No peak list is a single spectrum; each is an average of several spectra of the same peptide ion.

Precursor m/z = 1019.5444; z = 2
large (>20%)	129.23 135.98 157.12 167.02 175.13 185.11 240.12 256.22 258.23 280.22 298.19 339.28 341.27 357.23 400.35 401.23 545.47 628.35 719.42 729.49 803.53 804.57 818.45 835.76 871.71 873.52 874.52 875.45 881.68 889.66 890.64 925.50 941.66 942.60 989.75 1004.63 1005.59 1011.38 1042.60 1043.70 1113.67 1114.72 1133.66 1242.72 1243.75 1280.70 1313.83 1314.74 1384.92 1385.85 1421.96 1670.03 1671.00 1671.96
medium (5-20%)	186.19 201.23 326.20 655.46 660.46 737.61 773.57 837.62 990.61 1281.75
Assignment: PSLAPSTAAEATPALDASVIR (confidence 99%)
Chemical formula: C88H148N24O31
Calculated monoisotopic mass: 2037.0742 Da
Explained intensity: 49%
Cleavages seen: 13 of 20
Peak identities:
175.13	y1 +R
545.47	y5
660.46	y6 +D
773.57	y7 +L
941.66	y9 +PA
1042.60	y10 +T
1113.67	y11 +A
1242.72	y12 +E
1313.83	y13 +A
1384.92	y14 +A
1670.03	y17 +PST
835.76	y17 2+
185.11	b2 +PS
298.19	b3 +L
925.50	b10
167.02	b2-H2O
280.22	b3-H2O
341.27	a4
157.12	a2 or y1-H2O
942.60	y9 isotope
1043.70	y10 isotope
1114.72	y11 isotope
1243.75	y12 isotope
1314.74	y13 isotope
1385.85	y14 isotope
1671.00	y17 isotope

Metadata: Sample organism: Zea mays. Acquired with HCD fragmentation. Expect fragment mass errors of up to 0.5 m/z.